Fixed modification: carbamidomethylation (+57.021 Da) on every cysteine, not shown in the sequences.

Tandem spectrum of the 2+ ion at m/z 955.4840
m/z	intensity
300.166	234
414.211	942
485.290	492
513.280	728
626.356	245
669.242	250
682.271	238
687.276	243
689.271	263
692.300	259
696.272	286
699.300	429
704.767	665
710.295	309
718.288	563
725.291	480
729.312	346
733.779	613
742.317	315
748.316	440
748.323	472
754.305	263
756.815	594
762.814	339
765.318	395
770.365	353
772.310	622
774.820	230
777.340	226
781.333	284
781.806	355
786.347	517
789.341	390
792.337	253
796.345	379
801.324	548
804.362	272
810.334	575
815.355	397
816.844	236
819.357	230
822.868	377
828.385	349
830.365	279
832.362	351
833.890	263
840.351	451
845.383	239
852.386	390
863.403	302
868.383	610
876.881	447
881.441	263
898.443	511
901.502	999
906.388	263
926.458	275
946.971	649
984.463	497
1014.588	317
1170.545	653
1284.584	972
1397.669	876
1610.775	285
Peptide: IWNVLNWDVAEEFFK
How sure: 0.99
Modifications: none
Molecular formula: C93H128N20O24
Theoretical neutral mass: 1908.9410 Da
Neutral mass: 1908.953 Da
Specificity: one end was not made by the enzyme
Interpreted peaks:
770.365 y6
984.463 y8
1170.545 y9
1284.584 y10
1397.669 y11
1610.775 y13
300.166 b2
414.211 b3
513.280 b4
626.356 b5

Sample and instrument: Enzyme used for proteolysis: trypsin.